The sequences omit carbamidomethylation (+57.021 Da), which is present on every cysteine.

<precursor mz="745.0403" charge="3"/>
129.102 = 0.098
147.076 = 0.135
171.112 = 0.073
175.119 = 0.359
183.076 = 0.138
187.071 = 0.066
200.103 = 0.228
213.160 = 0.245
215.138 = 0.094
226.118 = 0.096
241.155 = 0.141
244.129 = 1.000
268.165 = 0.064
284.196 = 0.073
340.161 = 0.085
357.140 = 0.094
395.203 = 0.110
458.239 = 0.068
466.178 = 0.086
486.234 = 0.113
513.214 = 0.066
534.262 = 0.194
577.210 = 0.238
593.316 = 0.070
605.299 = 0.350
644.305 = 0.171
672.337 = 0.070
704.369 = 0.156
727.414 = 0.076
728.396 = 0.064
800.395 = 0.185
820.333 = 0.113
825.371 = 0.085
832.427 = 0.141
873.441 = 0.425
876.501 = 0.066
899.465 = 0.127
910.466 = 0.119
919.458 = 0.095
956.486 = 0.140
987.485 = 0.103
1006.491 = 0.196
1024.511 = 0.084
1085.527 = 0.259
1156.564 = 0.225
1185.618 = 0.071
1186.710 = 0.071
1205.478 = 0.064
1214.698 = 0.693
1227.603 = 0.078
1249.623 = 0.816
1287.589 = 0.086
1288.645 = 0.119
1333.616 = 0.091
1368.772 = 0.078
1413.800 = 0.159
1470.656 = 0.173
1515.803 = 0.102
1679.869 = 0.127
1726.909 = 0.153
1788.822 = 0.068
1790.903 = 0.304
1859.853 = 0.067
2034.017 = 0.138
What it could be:
* LPM[Oxidation]SAGVQVGEAASSQVAGSSQR, 90%
Mass error: +8.3 ppm
Matched intensity: 24%
Bond coverage: 13 of 22
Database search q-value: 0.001
Neutral mass: 2232.099 Da
Matched peaks:
mz,ion
175.119,y1
534.262,y5
605.299,y6
672.337,b7
704.369,y7
800.395,b8
832.427,y8
899.465,b9
919.458,y9
956.486,b10
1006.491,y10
1085.527,b11
1156.564,b12
1227.603,b13

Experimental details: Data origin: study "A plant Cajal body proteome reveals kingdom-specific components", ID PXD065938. Sample organism: Nicotiana benthamiana. The sample was digested using trypsin. The software merged each recognised isotope cluster into one peak at charge 1.